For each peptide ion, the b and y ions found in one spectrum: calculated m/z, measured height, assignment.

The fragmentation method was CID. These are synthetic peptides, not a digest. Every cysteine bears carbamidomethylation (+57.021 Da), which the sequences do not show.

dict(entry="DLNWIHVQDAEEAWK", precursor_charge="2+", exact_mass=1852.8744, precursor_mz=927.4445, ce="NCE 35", peak_list=[(333.19, 44, "y2"), (343.16, 68, "b3"), (404.23, 44, "y3"), (529.24, 167, "b4"), (533.27, 67, "y4"), (538.26, 5, "y9^2"), (561.27, 2, "b9^2"), (596.79, 9, "b10^2"), (606.79, 110, "y10^2"), (642.32, 71, "b5"), (661.31, 6, "b11^2"), (662.31, 35, "y5"), (663.33, 37, "y11^2"), (725.83, 22, "b12^2"), (733.35, 242, "y6"), (756.37, 151, "y12^2"), (761.35, 29, "b13^2"), (779.38, 179, "b6"), (813.39, 110, "y13^2"), (848.38, 114, "y7"), (854.39, 44, "b14^2"), (869.93, 285, "y14^2"), (878.45, 251, "b7"), (976.44, 251, "y8"), (1006.51, 77, "b8"), (1075.51, 338, "y9"), (1121.54, 188, "b9"), (1192.57, 44, "b10"), (1212.56, 1000, "y10"), (1321.62, 88, "b11"), (1325.65, 255, "y11"), (1450.66, 82, "b12"), (1511.73, 33, "y12"), (1521.70, 152, "b13"), (1625.77, 6, "y13"), (1707.78, 58, "b14")])

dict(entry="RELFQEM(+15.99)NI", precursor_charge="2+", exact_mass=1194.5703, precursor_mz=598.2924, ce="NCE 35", peak_list=[(246.14, 131, "y2"), (286.15, 67, "b2"), (393.18, 180, "y3"), (399.24, 301, "b3"), (402.21, 7, "b6^2"), (475.72, 78, "b7^2"), (522.22, 229, "y4"), (532.75, 1000, "b8^2"), (546.30, 448, "b4"), (650.28, 224, "y5"), (674.36, 509, "b5"), (797.35, 205, "y6"), (803.40, 238, "b6"), (910.43, 59, "y7"), (950.44, 367, "b7"), (1039.48, 2, "y8"), (1064.48, 60, "b8")])

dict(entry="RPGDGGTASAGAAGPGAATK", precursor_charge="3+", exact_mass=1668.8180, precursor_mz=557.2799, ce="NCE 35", peak_list=[(213.61, 1, "b4^2"), (224.13, 1, "y5^2"), (242.12, 1, "b5^2"), (248.16, 12, "y2"), (254.16, 1, "b2"), (272.66, 8, "y6^2"), (301.17, 4, "y7^2"), (319.20, 26, "y3"), (321.15, 1, "b7^2"), (336.69, 7, "y8^2"), (356.67, 6, "b8^2"), (372.21, 10, "y9^2"), (390.23, 12, "y4"), (400.72, 32, "y10^2"), (435.71, 83, "b10^2"), (436.24, 38, "y11^2"), (447.26, 3, "y5"), (464.22, 81, "b11^2"), (479.75, 11, "y12^2"), (483.23, 2, "b5"), (499.74, 226, "b12^2"), (515.27, 5, "y13^2"), (535.25, 1000, "b13^2"), (540.25, 4, "b6"), (544.31, 123, "y6"), (563.77, 26, "b14^2"), (594.30, 1, "y15^2"), (601.33, 480, "y7"), (612.29, 6, "b15^2"), (640.80, 28, "b16^2"), (641.30, 28, "b7"), (672.37, 148, "y8"), (676.32, 41, "b17^2"), (680.33, 2, "y17^2"), (708.84, 2, "y18^2"), (711.84, 39, "b18^2"), (712.34, 52, "b8"), (743.40, 28, "y9"), (757.37, 1, "y19^2"), (762.36, 76, "b19^2"), (799.37, 8, "b9"), (800.43, 87, "y10"), (870.41, 20, "b10"), (871.46, 14, "y11"), (927.43, 7, "b11"), (958.50, 3, "y12"), (998.47, 4, "b12"), (1029.53, 2, "y13"), (1069.50, 1, "b13"), (1126.52, 2, "b14")])

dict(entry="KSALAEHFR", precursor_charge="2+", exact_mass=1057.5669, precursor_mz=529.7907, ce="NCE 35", peak_list=[(175.12, 74, "y1"), (200.63, 16, "b4^2"), (216.13, 86, "b2"), (236.15, 2, "b5^2"), (287.17, 39, "b3"), (294.65, 10, "y4^2"), (322.19, 148, "y2"), (330.17, 37, "y5^2"), (369.20, 8, "b7^2"), (386.71, 136, "y6^2"), (400.26, 134, "b4"), (422.23, 153, "y7^2"), (442.73, 70, "b8^2"), (459.25, 401, "y3"), (465.74, 1000, "y8^2"), (471.29, 125, "b5"), (588.29, 353, "y4"), (600.34, 162, "b6"), (659.33, 736, "y5"), (737.39, 88, "b7"), (772.41, 278, "y6"), (843.45, 490, "y7"), (884.46, 128, "b8"), (930.48, 991, "y8")])

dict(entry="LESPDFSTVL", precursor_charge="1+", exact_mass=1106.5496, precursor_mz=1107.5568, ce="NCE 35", peak_list=[(330.17, 6, "b3"), (332.22, 7, "y3"), (419.25, 20, "y4"), (427.22, 5, "b4"), (542.25, 26, "b5"), (566.32, 21, "y5"), (681.35, 18, "y6"), (689.31, 131, "b6"), (776.35, 97, "b7"), (778.40, 218, "y7"), (865.43, 209, "y8"), (877.39, 149, "b8"), (976.46, 1000, "b9"), (994.47, 14, "y9")])

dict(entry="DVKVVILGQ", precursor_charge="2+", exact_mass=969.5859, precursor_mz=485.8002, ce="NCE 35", peak_list=[(147.08, 87, "y1"), (204.10, 427, "y2"), (215.10, 103, "b2"), (271.17, 1, "b5^2"), (317.18, 725, "y3"), (343.20, 70, "b3"), (378.75, 1, "y7^2"), (384.25, 16, "b7^2"), (412.77, 33, "b8^2"), (428.29, 11, "y8^2"), (430.27, 809, "y4"), (442.27, 127, "b4"), (529.33, 116, "y5"), (541.33, 877, "b5"), (628.40, 234, "y6"), (654.42, 980, "b6"), (756.50, 364, "y7"), (767.50, 1000, "b7"), (824.52, 291, "b8"), (855.57, 3, "y8")])

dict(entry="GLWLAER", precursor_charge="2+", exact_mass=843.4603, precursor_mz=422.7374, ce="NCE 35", peak_list=[(171.11, 126, "b2"), (175.12, 33, "y1"), (304.16, 97, "y2"), (337.68, 1000, "y5^2"), (357.19, 309, "b3"), (375.20, 504, "y3"), (394.23, 19, "y6^2"), (470.28, 340, "b4"), (488.28, 401, "y4"), (541.31, 101, "b5"), (670.36, 34, "b6"), (674.36, 549, "y5")])

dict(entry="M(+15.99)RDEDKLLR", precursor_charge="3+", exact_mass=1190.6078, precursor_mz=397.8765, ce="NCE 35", peak_list=[(175.12, 185, "y1"), (201.15, 79, "y3^2"), (210.09, 4, "b3^2"), (265.19, 375, "y4^2"), (274.61, 9, "b4^2"), (288.20, 456, "y2"), (304.14, 29, "b2"), (322.71, 997, "y5^2"), (332.12, 62, "b5^2"), (387.23, 466, "y6^2"), (401.29, 255, "y3"), (419.17, 491, "b3"), (444.74, 63, "y7^2"), (452.71, 71, "b7^2"), (509.26, 50, "b8^2"), (522.79, 31, "y8^2"), (529.38, 68, "y4"), (548.21, 1000, "b4"), (644.41, 13, "y5"), (663.24, 295, "b5"), (773.45, 11, "y6"), (791.34, 47, "b6"), (888.48, 2, "y7")])

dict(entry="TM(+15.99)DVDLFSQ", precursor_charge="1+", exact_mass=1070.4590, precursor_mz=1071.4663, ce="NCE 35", peak_list=[(364.12, 58, "b3"), (381.18, 32, "y3"), (463.19, 117, "b4"), (494.26, 37, "y4"), (578.21, 210, "b5"), (609.29, 119, "y5"), (691.30, 342, "b6"), (708.36, 29, "y6"), (823.38, 64, "y7"), (838.37, 1000, "b7"), (925.40, 574, "b8"), (970.42, 6, "y8")])

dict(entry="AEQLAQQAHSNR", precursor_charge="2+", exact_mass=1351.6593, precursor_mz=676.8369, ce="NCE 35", peak_list=[(201.09, 35, "b2"), (289.16, 71, "y2"), (329.15, 245, "b3"), (356.68, 4, "y6^2"), (376.19, 489, "y3"), (420.71, 4, "y7^2"), (442.23, 137, "b4"), (456.23, 64, "y8^2"), (489.24, 1, "b9^2"), (513.25, 1000, "y4"), (513.27, 1000, "b5"), (576.80, 346, "y10^2"), (584.29, 494, "y5"), (589.78, 6, "b11^2"), (641.32, 183, "y11^2"), (641.33, 183, "b6"), (712.35, 501, "y6"), (769.38, 100, "b7"), (840.41, 854, "y7"), (840.42, 854, "b8"), (911.44, 743, "y8"), (977.48, 417, "b9"), (1024.53, 235, "y9"), (1064.51, 94, "b10"), (1152.59, 41, "y10"), (1178.55, 67, "b11"), (1281.63, 1, "y11")])

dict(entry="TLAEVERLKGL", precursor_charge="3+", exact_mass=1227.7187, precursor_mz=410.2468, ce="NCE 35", peak_list=[(132.10, 1, "y1"), (189.12, 2, "y2"), (215.14, 84, "b2"), (286.18, 5, "b3"), (293.71, 1, "y5^2"), (317.22, 1, "y3"), (358.23, 2, "y6^2"), (415.22, 1, "b4"), (430.30, 1, "y4"), (472.28, 16, "y8^2"), (507.80, 1000, "y9^2"), (514.29, 1, "b5"), (520.81, 1, "b9^2"), (549.32, 3, "b10^2"), (564.34, 23, "y10^2"), (586.40, 2, "y5"), (643.33, 1, "b6"), (715.45, 1, "y6"), (814.51, 1, "y7"), (943.56, 1, "y8"), (1014.59, 1, "y9")])

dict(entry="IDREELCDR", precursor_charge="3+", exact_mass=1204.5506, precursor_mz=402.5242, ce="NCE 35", peak_list=[(145.58, 1, "y2^2"), (175.12, 59, "y1"), (193.11, 5, "b3^2"), (225.59, 80, "y3^2"), (229.12, 43, "b2"), (257.63, 20, "b4^2"), (282.13, 115, "y4^2"), (290.15, 141, "y2"), (322.16, 100, "b5^2"), (346.66, 17, "y5^2"), (378.70, 195, "b6^2"), (385.22, 73, "b3"), (411.18, 6, "y6^2"), (450.18, 717, "y3"), (458.71, 28, "b7^2"), (489.23, 228, "y7^2"), (514.26, 29, "b4"), (516.23, 59, "b8^2"), (546.74, 1000, "y8^2"), (563.26, 166, "y4"), (643.30, 269, "b5"), (692.30, 11, "y5"), (756.39, 44, "b6"), (821.35, 3, "y6"), (916.42, 1, "b7")])

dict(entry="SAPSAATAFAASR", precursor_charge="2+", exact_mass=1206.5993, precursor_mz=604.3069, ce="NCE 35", peak_list=[(175.12, 2, "y1"), (256.13, 3, "b3"), (262.15, 20, "y2"), (333.19, 24, "y3"), (343.16, 2, "b4"), (362.19, 1, "y7^2"), (404.23, 33, "y4"), (414.20, 19, "b5"), (485.24, 21, "b6"), (525.27, 1000, "y11^2"), (551.29, 76, "y5"), (560.79, 3, "y12^2"), (586.28, 24, "b7"), (622.33, 43, "y6"), (657.32, 28, "b8"), (723.38, 55, "y7"), (794.42, 76, "y8"), (804.39, 20, "b9"), (865.45, 16, "y9"), (875.43, 19, "b10"), (946.46, 19, "b11"), (952.48, 10, "y10"), (1033.49, 7, "b12"), (1049.54, 18, "y11")])